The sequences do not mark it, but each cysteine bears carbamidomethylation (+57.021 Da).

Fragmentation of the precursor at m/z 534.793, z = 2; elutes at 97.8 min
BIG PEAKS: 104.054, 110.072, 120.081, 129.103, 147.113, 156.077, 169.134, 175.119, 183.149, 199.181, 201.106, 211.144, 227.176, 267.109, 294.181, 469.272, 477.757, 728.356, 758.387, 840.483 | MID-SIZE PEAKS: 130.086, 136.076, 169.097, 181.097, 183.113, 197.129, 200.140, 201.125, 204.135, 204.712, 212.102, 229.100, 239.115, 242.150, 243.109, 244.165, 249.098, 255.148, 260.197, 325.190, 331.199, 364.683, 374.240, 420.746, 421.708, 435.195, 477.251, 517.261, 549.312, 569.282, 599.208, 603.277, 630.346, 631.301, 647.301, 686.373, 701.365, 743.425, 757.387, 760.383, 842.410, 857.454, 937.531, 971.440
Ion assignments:
104.054: imm M
129.103: y1-H2O
130.086: y1-NH3
147.113: y1
201.106: a2
229.100: b2
244.165: y2
331.199: y3
420.746: y8++
469.272: y9++
517.261: y5
630.346: y6
743.425: y7
840.483: y8
937.531: y9
Best match: MPPLIADSPK
Estimated confidence: 99%
Modifications: none; Share of listed intensity explained: 34%; Bond coverage: 8 of 9; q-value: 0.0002; Source protein: 5'-AMP-activated protein kinase catalytic subunit alpha-2 (PRKAA2, P54646); Residues: 370-379; Measured neutral mass: 1067.571 Da; Residues whose order the peaks leave open: A6-D7

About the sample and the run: The material is from Homo sapiens. Sample conditions: run type: pooled QC; method: Q Exactive HF-X, label-free data-dependent acquisition, unfractionated. The protein sample was treated with trypsin for digestion. Fragmentation method: HCD.